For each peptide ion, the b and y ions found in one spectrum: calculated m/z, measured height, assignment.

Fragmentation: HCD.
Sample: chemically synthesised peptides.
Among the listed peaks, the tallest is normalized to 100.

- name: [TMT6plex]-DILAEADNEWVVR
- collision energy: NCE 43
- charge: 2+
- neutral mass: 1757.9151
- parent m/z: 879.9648
#mz  Int.  ion
345.197  100  b1
175.119  36  y1
458.281  32  b2
571.365  23  b3
802.421  17  y6
642.402  15  b4
559.335  14  y4
771.445  12  b5
274.187  7  y2
957.509  7  b7
373.256  5  y3
842.482  3  b6
988.485  3  y8
1071.552  3  b8
1200.595  3  b9
688.378  2  y5
1188.564  2  y10
1301.648  2  y11
917.448  1  y7
1117.527  1  y9
1414.733  1  y12

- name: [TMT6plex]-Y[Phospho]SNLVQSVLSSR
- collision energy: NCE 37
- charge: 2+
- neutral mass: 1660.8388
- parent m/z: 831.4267
#mz  Int.  ion
175.119  100  y1
787.359  82  b4
886.427  74  b5
473.200  67  b1
674.275  61  b3
349.183  58  y3
462.267  53  y4
776.426  47  y7
648.367  38  y6
262.151  37  y2
875.495  32  y8
1189.654  31  y11
1014.486  21  b6
561.336  17  y5
560.232  16  b2
988.579  15  y9
1487.734  15  b11
1102.621  13  y10
1313.670  8  b9
1101.518  6  b7
1200.586  6  b8

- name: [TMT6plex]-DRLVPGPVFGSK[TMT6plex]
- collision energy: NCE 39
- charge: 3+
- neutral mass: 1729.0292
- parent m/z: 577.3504
#mz  Int.  ion
667.398  100  y4
520.329  97  y3
482.793  59  b7^2
376.276  56  y1
251.153  36  b2^2
434.266  34  b6^2
345.197  31  b1
463.308  30  y2
532.327  29  b8^2
867.525  28  b6
357.229  24  b4^2
713.451  23  b4
766.466  18  y5
307.695  13  b3^2
605.861  12  b9^2
863.519  12  y6
614.382  10  b3
920.540  9  y7
405.755  8  b5^2
1017.593  8  y8
501.298  7  b2
509.300  6  y8^2
693.427  6  y11^2
1063.646  6  b8
634.372  5  b10^2
432.263  4  y6^2

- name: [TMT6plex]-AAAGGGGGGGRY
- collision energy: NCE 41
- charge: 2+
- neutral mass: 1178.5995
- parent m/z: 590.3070
#mz  Int.  ion
301.207  100  b1
372.244  90  b2
879.407  86  y11
737.333  59  y9
808.370  58  y10
785.410  51  b9
842.432  50  b10
728.389  47  b8
443.282  44  b3
671.367  44  b7
614.346  38  b6
500.303  36  b4
557.324  33  b5
499.770  21  b11^2
680.311  18  y8
182.081  17  y1
623.290  9  y7
566.268  8  y6
338.182  6  y2
452.225  6  y4
395.204  4  y3

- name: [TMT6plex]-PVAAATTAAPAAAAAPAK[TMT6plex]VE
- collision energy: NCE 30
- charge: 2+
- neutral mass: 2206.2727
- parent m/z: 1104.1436
#mz  Int.  ion
983.572  100  b9
772.477  98  y5
1224.715  59  y11
639.403  53  b5
568.366  52  b4
497.328  40  b3
912.535  40  b8
740.450  37  b6
426.291  35  b2
841.498  26  b7
843.514  22  y6
914.551  21  y7
985.588  21  y8
981.083  18  b18^2
1295.752  15  y12
1030.617  14  b19^2
604.387  12  y3
1366.789  10  y13
1364.774  7  b14
1435.811  7  b15
1056.625  6  y9
1293.736  6  b13

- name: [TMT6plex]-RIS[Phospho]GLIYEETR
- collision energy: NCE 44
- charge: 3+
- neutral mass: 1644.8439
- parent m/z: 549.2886
#mz  Int.  ion
276.167  100  y2
193.639  60  b1^2
175.119  59  y1
697.315  49  y5
534.252  26  y4
405.209  19  y3
810.399  15  y6
386.271  13  b1
418.733  7  b5^2
250.181  4  b2^2
333.681  4  b3^2
362.191  3  b4^2
475.275  3  b6^2
923.483  3  y7
980.505  3  y8
203.108  2  y3^2
349.161  1  y5^2
499.355  1  b2

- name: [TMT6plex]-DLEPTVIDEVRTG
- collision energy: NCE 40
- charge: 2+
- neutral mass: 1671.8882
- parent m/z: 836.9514
#mz  Int.  ion
345.197  100  b1
587.324  72  b3
561.299  53  y5
432.257  50  y4
458.281  40  b2
1086.579  32  y10
785.424  25  b5
884.493  15  b6
1328.706  13  y12
333.188  10  y3
1112.604  9  b8
177.087  5  y2
676.326  5  y6
684.377  5  b4
789.410  5  y7
888.479  4  y8
1215.622  4  y11
989.526  3  y9
997.577  3  b7
1241.646  3  b9
748.912  2  b11^2